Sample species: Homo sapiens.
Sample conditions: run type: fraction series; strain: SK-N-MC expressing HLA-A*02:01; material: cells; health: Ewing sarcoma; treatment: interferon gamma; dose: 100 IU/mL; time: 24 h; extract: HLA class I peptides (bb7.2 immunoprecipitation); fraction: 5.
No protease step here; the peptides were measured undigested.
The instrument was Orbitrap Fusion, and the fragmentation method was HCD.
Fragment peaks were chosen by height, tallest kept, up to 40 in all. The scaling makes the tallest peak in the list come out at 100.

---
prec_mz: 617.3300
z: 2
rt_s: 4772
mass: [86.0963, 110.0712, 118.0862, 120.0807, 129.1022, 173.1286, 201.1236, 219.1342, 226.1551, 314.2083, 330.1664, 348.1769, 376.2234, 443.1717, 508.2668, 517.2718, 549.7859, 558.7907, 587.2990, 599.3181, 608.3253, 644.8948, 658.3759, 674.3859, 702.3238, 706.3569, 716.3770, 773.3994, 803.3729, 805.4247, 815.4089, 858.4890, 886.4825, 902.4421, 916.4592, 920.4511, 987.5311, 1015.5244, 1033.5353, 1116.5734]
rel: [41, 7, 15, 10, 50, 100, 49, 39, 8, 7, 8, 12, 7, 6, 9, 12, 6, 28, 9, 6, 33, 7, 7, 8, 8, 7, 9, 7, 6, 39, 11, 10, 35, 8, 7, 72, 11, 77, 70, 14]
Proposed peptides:
* SLIDMRGIETV [99%]
Formula: C52H92N14O18S
Precursor mass error: +1.6 ppm
Matched intensity: 82%
Bonds covered: 9 of 10
Neutral mass: 1232.645 Da
Stretches of unproven order: S1-L2
Peak annotations:
immonium L/I: 86.0963
y1: 118.0862
a2: 173.1286
b2: 201.1236
y2: 219.1342
b3: 314.2083
y3-18: 330.1664
y3: 348.1769
b9(2+): 508.2668
y9(2+): 517.2718
b10-18(2+): 549.7859
b10(2+): 558.7907
precursor-18(2+): 608.3253
y6: 674.3859
b6: 716.3770
b7: 773.3994
y7: 805.4247
a8: 858.4890
b8: 886.4825
y8-18: 902.4421
y8: 920.4511
a9: 987.5311
b9: 1015.5244
y9: 1033.5353
b10: 1116.5734